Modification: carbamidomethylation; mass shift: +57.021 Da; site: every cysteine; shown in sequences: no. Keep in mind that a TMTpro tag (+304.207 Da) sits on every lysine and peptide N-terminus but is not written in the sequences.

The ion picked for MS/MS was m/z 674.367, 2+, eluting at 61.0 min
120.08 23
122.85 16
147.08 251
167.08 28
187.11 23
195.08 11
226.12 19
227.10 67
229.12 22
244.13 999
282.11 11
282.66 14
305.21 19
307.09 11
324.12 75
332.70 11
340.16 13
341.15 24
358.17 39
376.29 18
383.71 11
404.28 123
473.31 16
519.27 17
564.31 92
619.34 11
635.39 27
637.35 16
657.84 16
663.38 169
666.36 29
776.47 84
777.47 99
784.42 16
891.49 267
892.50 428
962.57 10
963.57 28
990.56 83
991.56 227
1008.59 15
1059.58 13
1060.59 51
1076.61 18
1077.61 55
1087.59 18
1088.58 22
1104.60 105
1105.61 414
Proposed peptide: VCVLDVNPQ
Estimated confidence: 99%
Runners-up: none found
Theoretical neutral mass: 1346.7189 Da
Cleavages seen: 8 of 8
Source protein: MAGUK p55 subfamily member 2 (Mpp2, Q9WV34)
Residues the ladder does not order: none
Labelled peaks: y1 = 147.08 | y2-H2O = 226.12 | y2-NH3 = 227.10 | int(LD) = 229.12 | y2 = 244.13 | cleaved tag = 305.21 | y3-H2O = 340.16 | y3-NH3 = 341.15 | y3 = 358.17 | a1 = 376.29 | b1 = 404.28 | b2 = 564.31 | a3 = 635.39 | b3 = 663.38 | b4 = 776.47 | y7 = 784.42 | b5 = 891.49 | a6 = 962.57 | b6 = 990.56 | a7 = 1076.61 | b7 = 1104.60

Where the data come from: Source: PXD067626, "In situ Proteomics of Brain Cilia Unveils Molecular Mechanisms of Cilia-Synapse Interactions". This one is from Mus musculus. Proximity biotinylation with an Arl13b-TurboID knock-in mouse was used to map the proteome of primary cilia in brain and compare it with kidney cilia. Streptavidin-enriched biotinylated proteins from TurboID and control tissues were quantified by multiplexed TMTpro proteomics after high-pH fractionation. Sample conditions: extract: streptavidin-enriched biotinylated proteins; fraction: fraction 5. Protease used: trypsin. These are HCD spectra.